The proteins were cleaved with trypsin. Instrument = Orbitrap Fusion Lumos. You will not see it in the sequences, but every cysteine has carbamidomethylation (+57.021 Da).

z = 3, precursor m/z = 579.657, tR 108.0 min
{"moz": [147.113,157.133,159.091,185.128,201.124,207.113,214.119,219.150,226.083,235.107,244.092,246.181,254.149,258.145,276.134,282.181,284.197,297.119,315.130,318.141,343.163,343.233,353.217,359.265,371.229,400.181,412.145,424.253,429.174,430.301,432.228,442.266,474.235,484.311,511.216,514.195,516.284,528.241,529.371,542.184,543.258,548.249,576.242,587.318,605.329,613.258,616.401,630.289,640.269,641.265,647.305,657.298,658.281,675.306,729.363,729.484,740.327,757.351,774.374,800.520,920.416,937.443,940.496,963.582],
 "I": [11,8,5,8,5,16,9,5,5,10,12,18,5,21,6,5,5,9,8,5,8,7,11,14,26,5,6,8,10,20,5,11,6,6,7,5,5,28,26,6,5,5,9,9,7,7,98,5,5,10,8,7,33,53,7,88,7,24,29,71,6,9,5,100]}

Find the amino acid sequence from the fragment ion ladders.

For precursor m/z 579.657 and charge 3+: neutral mass 1735.949 Da.

y series (read from the C-terminus; start 19.018, water plus a proton):
y1 147.113: +128.095 = K
y2 246.181: +99.068 = V
y3 359.265: +113.084 = L/I
y4 430.301: +71.036 = A
y5 529.371: +99.070 = V
y6 616.401: +87.030 = S
y7 729.484: +113.083 = L/I
y8 800.520: +71.036 = A
y9 963.582: +163.062 = Y
MH+ exceeds the last y ion by 773.37, corresponding to a gap, left open

b ions: N-terminus first, starting mass one proton (1.007):
b2 214.119: +213.112 = a gap that fits G + R, or N + V (order open)
b3 343.163: +129.044 = E
b4 400.181: +57.018 = G
b5 528.241: +128.060 = Q
b6 675.306: +147.065 = F
b7 774.374: +99.068 = V
b8 937.443: +163.069 = Y

Partial sequence: [213.112 Da]EGQFVYALSVALVK. L is written for L/I.

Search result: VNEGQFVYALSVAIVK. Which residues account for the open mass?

VN weighs 213.111, for the gap of 213.112.
Its calculated mass is 1735.951 Da, and the precursor gives 1735.949.

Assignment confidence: 99%
Assignments:
- y1+, 147.11
- int AL-CO, 157.13
- int AL, 185.13
- int LS, 201.12
- int YA-CO, 207.11
- b2+, 214.12
- int NE-H2O, 226.08
- int YA, 235.11
- int NE, 244.09
- y2+, 246.18
- int SVA, 258.15
- int QF, 276.13
- int VAI, 284.20
- int EGQ-H2O, 297.12
- int EGQ, 315.13
- b3+, 343.16
- y3+, 359.27
- int ALSV, 371.23
- b4+, 400.18
- int NEGQ, 429.17
- y4+, 430.30
- b5-NH3+, 511.22
- b5+, 528.24
- y5+, 529.37
- y6+, 616.40
- b6-H2O+, 657.30
- b6-NH3+, 658.28
- b6+, 675.31
- y7+, 729.48
- b7-NH3+, 757.35
- b7+, 774.37
- y8+, 800.52
- b8-NH3+, 920.42
- b8+, 937.44
- y9+, 963.58